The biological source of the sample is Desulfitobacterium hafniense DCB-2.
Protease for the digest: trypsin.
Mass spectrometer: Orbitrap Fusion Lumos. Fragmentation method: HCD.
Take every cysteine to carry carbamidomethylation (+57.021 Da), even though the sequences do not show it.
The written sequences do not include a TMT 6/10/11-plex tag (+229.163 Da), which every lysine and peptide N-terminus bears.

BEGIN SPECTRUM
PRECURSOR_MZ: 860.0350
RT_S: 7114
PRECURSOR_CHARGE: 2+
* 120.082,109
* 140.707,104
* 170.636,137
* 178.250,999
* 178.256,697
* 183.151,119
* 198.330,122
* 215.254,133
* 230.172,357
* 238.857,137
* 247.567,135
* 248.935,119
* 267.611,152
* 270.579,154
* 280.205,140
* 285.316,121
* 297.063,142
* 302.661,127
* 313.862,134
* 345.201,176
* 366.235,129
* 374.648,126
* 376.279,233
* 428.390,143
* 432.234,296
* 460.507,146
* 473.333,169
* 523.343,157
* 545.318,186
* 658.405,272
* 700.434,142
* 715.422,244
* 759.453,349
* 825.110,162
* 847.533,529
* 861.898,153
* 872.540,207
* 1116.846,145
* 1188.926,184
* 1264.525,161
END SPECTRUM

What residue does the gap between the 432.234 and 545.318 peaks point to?
The gap equals 113.084 and corresponds to leucine or isoleucine (L/I), which has a residue mass of 113.084.

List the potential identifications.
1) DSILTIPLNFK - almost certain, 99%

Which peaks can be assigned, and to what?
376.279 -> y1, 847.533 -> y5, 345.201 -> b1, 432.234 -> b2, 545.318 -> b3, 658.405 -> b4, 759.453 -> b5, 872.540 -> b6, 120.082 -> imm F, 230.172 -> intact tag